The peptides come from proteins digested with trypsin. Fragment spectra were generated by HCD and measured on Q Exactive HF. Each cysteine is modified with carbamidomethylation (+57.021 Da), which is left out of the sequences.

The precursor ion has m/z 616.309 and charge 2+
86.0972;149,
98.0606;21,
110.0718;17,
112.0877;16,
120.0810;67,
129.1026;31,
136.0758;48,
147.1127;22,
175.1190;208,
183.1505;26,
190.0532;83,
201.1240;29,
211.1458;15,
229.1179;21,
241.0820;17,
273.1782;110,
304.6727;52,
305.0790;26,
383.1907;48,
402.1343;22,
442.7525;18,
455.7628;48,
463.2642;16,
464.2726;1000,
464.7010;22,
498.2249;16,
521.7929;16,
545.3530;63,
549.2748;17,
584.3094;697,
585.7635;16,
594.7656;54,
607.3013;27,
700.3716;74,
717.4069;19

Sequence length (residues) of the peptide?
The peptide has 10 residues.

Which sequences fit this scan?
(ac)-M(ox)DPLGDTLRR
Chance of being right: 0.99

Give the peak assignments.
[(175.1190, "y1"), (545.3530, "y4"), (717.4069, "y6"), (464.2726, "y8++"), (521.7929, "y9++"), (190.0532, "b1"), (305.0790, "b2"), (402.1343, "b3"), (700.3716, "y6-NH3"), (455.7628, "y8-NH3++"), (241.0820, "b2-CH4SO"), (584.3094, "parent-CH4SO++"), (607.3013, "parent-H2O++"), (183.1505, "int. PL-CO"), (211.1458, "int. PL"), (383.1907, "int. DPLG"), (86.0972, "immonium L/I"), (112.0877, "immonium R-NH3")]

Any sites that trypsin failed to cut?
It contains 1, located after R9.

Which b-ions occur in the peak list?
b1, b2 and b3.

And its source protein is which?
Aldehyde dehydrogenase family 3 member B1 (ALDH3B1, P43353), residues 1 to 10.

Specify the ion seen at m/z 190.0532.
Ion: b1. m/z: 190.0532. Corresponds to the first residue (M), charge 1+.